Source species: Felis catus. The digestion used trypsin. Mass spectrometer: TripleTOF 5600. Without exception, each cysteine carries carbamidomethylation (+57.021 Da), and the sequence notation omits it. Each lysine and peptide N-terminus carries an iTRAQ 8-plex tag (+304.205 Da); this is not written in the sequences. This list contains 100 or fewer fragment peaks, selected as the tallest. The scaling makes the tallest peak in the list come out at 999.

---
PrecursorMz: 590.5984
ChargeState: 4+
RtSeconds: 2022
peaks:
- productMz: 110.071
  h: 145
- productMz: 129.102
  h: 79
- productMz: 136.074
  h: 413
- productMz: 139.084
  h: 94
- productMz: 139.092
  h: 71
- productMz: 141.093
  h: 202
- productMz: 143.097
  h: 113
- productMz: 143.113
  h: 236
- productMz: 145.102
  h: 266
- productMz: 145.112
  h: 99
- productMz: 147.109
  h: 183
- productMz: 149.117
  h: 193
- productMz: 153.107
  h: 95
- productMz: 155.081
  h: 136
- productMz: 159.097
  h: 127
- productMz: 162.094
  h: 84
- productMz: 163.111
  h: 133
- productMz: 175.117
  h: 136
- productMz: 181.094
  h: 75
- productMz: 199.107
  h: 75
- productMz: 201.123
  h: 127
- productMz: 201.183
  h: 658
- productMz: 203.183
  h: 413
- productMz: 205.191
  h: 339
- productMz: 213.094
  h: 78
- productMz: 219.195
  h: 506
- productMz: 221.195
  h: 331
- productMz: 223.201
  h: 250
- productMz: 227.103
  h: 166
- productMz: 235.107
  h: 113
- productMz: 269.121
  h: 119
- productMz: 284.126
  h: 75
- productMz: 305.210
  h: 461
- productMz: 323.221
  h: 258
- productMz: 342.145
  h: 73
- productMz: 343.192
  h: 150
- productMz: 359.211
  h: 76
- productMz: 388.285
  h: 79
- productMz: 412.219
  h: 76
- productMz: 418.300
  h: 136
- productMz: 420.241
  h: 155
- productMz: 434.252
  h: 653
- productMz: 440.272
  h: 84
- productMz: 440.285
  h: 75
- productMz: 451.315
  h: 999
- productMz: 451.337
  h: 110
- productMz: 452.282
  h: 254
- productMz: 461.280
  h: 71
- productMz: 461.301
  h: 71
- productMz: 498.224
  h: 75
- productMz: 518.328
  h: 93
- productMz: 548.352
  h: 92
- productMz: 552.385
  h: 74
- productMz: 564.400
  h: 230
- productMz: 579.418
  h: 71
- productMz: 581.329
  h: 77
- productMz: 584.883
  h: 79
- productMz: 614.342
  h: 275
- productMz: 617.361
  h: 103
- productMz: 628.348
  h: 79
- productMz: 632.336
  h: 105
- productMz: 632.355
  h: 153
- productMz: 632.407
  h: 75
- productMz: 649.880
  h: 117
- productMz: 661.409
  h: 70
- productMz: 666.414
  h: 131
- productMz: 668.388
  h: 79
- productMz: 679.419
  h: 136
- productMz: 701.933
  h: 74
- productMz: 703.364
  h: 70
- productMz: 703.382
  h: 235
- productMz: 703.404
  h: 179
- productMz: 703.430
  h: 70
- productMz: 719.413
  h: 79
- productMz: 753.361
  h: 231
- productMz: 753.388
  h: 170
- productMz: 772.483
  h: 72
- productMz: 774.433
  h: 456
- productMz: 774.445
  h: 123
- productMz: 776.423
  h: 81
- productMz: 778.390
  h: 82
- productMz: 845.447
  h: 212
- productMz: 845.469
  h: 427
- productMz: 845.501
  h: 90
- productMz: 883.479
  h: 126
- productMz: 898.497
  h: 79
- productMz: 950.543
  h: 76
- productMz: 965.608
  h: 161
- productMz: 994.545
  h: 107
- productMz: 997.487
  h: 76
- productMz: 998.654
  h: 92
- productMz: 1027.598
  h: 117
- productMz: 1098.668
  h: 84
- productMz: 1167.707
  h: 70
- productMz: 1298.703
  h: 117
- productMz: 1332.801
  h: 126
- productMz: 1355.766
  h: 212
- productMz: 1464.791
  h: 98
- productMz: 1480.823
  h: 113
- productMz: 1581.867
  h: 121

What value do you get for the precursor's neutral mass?
2358.364 Da, where the mass equals 4 times (m/z − 1.00728).

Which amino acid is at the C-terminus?
K = lysine.

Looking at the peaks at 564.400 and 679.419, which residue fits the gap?
Between the peaks lies a gap of 115.019, matching aspartate (D), for which the residue mass is 115.027.

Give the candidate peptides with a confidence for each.
FEGDLKGPEVDLK 0.99

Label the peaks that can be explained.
{"451.315": "y1", "564.400": "y2", "679.419": "y3", "452.282": "b1", "581.329": "b2", "753.361": "b4", "649.880": "b6++", "1355.766": "b7", "1581.867": "b9", "898.497": "b11++", "661.409": "y3-H2O", "305.210": "cleaved tag"}

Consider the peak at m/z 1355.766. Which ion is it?
Ion b7 is the peak at m/z 1355.766: the first 7 residues (FEGDLKG), charge 1+.

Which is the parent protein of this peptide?
AHNAK nucleoprotein (AHNAK, A0ABI8ARF9), residues 3680 to 3692.